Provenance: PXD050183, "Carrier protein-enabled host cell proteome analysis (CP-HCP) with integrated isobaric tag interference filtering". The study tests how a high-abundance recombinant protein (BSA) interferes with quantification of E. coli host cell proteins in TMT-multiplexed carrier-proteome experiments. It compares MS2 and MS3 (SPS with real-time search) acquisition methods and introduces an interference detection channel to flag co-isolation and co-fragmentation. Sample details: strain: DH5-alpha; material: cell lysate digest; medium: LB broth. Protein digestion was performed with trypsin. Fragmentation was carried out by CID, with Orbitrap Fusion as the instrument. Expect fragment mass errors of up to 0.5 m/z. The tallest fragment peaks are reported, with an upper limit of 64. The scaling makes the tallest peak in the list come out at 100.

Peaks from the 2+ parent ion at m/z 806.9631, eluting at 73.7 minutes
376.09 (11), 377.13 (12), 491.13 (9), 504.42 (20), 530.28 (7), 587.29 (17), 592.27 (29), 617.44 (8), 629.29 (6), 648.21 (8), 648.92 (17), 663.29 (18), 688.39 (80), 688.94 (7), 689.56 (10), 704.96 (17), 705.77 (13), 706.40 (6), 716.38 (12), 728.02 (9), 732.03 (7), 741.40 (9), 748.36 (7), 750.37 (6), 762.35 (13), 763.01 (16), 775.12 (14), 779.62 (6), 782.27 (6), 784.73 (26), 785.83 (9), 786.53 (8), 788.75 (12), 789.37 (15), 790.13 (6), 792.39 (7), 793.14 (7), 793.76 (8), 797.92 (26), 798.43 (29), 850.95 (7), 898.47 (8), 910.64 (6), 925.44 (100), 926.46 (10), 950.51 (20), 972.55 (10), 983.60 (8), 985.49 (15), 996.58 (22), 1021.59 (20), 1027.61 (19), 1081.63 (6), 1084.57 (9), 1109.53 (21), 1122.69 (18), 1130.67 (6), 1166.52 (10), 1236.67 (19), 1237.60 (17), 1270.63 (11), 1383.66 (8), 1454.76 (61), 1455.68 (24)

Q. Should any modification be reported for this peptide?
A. Yes; a TMT 6/10/11-plex tag on the N-terminus and a TMT 6/10/11-plex tag on K11.

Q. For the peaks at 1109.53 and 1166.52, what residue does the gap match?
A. Gap of 56.99 observed, consistent with residue mass 57.02 for glycine (G).

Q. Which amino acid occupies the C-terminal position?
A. K, lysine.

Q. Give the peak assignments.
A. b1 = 377.13, b2 = 491.13, y3 = 504.42, b3 = 592.27, y4 = 617.44, b4 = 663.29, y5 = 688.39, b5-H2O = 792.39, prec-H2O++ = 797.92, b6 = 925.44, b6 M+1 = 926.46, y7 = 950.51, b7 = 996.58, y8 = 1021.59, a8 = 1081.63, b8 = 1109.53, y9 = 1122.69, b9 = 1166.52, y10 = 1236.67

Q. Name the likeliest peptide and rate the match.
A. (tmt)-FNTAFDALGAK(tmt)
Confidence: 0.99
Close rivals: n/a

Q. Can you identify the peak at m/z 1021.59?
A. Ion: y8. m/z: 1021.59. Corresponds to the last 8 residues (AFDALGAK), charge 1+.

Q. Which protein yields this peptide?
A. Glutathionyl-hydroquinone reductase YqjG (yqjG, P42620), residues 156 to 166.